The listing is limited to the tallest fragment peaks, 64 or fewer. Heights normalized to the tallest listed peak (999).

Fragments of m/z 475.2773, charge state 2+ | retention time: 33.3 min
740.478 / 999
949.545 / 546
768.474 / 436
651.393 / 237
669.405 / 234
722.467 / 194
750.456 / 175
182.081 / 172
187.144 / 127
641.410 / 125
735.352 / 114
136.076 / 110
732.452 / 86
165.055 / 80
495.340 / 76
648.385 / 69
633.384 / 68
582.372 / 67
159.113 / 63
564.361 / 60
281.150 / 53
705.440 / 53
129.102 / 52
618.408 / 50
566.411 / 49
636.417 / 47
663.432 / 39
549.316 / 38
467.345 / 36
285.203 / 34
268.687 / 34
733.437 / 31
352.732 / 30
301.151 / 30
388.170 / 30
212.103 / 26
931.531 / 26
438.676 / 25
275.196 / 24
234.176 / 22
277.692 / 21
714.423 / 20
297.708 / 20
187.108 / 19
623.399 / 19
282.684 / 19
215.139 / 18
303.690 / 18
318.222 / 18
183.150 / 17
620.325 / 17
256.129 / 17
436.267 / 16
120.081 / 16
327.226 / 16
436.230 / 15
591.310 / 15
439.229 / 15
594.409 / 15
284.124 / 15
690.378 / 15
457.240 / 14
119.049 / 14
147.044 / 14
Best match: RKPLSSVY
Confidence in the match: 98%
Modified residues: none; Chemical formula: C43H72N12O12; Error: +0.8 ppm; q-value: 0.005; Protein: DNA-directed primase/polymerase protein (PRIMPOL, Q96LW4); Taxon: Homo sapiens; Measured neutral mass: 948.540 Da
Assigned peaks: 182.081 is y1, 281.150 is y2, 285.203 is b2, 495.340 is b4, 582.372 is b5, 669.405 is b6, 768.474 is b7, 564.361 is b5-H2O, 282.684 is b5-H2O++, 651.393 is b6-H2O, 750.456 is b7-H2O, 467.345 is a4, 641.410 is a6, 740.478 is a7, 949.545 is precursor, 136.076 is Imm-Y

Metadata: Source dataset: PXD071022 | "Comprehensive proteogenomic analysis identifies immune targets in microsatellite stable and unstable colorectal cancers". Species: Homo sapiens. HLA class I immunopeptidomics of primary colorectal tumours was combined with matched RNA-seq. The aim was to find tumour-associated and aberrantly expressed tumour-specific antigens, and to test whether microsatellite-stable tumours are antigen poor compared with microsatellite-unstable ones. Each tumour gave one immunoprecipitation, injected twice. Recorded for this sample: material: primary tumor tissue (colon); clinical group: colorectal adenocarcinoma; extract: HLA class I peptides (W6/32 immunoprecipitation). No protease was used to prepare these peptides. Instrument of acquisition: Orbitrap Ascend.